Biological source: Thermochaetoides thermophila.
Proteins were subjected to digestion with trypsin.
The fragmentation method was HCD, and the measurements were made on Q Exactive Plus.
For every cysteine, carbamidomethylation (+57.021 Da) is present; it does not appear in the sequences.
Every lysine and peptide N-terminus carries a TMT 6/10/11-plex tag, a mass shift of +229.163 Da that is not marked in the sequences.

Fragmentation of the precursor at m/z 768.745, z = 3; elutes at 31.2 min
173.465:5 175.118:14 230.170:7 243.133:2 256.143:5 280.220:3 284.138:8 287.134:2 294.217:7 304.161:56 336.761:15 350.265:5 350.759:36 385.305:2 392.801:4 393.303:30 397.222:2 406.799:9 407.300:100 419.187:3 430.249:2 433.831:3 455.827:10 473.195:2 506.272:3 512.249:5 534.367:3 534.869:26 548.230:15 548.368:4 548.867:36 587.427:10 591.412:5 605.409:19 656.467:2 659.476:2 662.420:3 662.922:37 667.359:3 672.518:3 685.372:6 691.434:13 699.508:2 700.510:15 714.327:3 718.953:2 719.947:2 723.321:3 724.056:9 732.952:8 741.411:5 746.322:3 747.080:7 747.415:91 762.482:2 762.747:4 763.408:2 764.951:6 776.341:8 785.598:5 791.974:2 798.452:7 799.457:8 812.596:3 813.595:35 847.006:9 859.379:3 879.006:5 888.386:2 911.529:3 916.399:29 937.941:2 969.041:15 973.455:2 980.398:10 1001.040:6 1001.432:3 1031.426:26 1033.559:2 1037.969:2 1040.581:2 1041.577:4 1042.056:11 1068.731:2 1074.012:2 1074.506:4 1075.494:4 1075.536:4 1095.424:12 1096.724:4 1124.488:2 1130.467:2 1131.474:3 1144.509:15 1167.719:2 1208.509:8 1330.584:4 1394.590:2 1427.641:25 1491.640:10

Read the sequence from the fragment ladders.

Precursor: m/z 768.745; charge: 3+; neutral mass: 2303.213 Da.

y ladder (C-terminus first), start = water + proton (19.018):
y1 175.118: +156.100 = R
y2 304.161: +129.043 = E
y3 419.187: +115.026 = D
y4 548.230: +129.043 = E
y6 776.341: +228.111 = maybe D + L/I, or E + V, or M + P; order not shown
y8 980.398: +204.057 = maybe G + M(+15.99); order not shown
y9 1095.424: +115.026 = D
y10 1208.509: +113.085 = L/I
y11 1394.590: +186.081 = W
y12 1491.640: +97.050 = P
From the final y ion to the whole peptide (MH+): 812.58 = residues left unassigned

b-ion series, N-terminus onward, starting at 1.007 (a proton):
b1 587.427: +586.420 = K(+229.16) with the terminal +229.16
b2 700.510: +113.083 = L/I
b3 813.595: +113.085 = L/I
b5 1096.724: +283.129 = maybe P + W; order not shown

These singly charged ions give only part of the sequence: KLLPWLD[gap 204.057][gap 228.111]EDER. Any L could be I.

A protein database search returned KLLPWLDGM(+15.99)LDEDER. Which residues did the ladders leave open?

The gap of 204.057 is GM(+15.99), calculated 204.057.
The gap of 228.111 is LD, calculated 228.111.
Total: 2303.224 Da calculated, 2303.213 Da from the precursor.

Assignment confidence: 99%
Peak assignments: 175.118: y1 | 304.161: y2 | 419.187: y3 | 548.230: y4 | 776.341: y6 | 980.398: y8 | 1095.424: y9 | 1208.509: y10 | 1394.590: y11 | 1491.640: y12 | 746.322: y12 2+ | 587.427: b1 | 294.217: b1 2+ | 700.510: b2 | 350.759: b2 2+ | 813.595: b3 | 407.300: b3 2+ | 455.827: b4 2+ | 1096.724: b5 | 548.867: b5 2+ | 605.409: b6 2+ | 662.922: b7 2+ | 691.434: b8 2+ | 764.951: b9 2+ | 879.006: b11 2+ | 1001.040: b13 2+ | 287.134: y2-NH3 | 859.379: y7-CH4SO | 916.399: y8-CH4SO | 1031.426: y9-CH4SO | 1144.509: y10-CH4SO | 1330.584: y11-CH4SO | 1427.641: y12-CH4SO | 714.327: y12-CH4SO 2+ | 672.518: a2 | 785.598: a3 | 1068.731: a5 | 747.415: precursor-CH4SO 3+ | 762.747: precursor-H2O 3+ | 256.143: int PW-CO | 284.138: int PW | 397.222: int LPW | 512.249: int PWLD | 230.170: whole tag